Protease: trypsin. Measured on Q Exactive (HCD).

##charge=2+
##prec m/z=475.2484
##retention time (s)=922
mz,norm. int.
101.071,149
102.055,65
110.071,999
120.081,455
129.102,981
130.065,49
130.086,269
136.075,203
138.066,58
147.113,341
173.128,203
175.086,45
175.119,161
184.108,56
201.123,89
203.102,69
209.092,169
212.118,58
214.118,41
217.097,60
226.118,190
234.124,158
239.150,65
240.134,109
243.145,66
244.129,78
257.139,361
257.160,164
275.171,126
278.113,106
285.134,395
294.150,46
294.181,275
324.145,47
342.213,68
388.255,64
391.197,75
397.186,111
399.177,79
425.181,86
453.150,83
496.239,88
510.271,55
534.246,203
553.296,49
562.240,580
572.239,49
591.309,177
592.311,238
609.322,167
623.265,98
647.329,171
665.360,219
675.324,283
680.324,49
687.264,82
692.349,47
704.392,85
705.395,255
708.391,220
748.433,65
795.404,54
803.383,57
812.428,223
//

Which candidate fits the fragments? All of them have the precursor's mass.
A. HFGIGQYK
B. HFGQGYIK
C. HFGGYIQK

C, that is, HFGGYIQK. b and y ions matched in the spectrum: 5 for A, 5 for B and 10 for C.

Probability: 99%
Assignments:
- 101.07: Imm-Q
- 110.07: Imm-H
- 120.08: Imm-F
- 129.10: y1-H2O
- 130.09: y1-NH3
- 136.08: Imm-Y
- 147.11: y1
- 257.14: a2
- 257.16: y2-H2O
- 275.17: y2
- 278.11: internal GGY
- 285.13: b2
- 324.15: b3-H2O
- 388.26: y3
- 391.20: internal GGYI
- 399.18: b4
- 425.18: internal FGGY
- 534.25: a5
- 562.24: b5
- 591.31: y5-NH3
- 647.33: a6
- 665.36: y6
- 675.32: b6
- 795.40: y7-NH3
- 803.38: b7
- 812.43: y7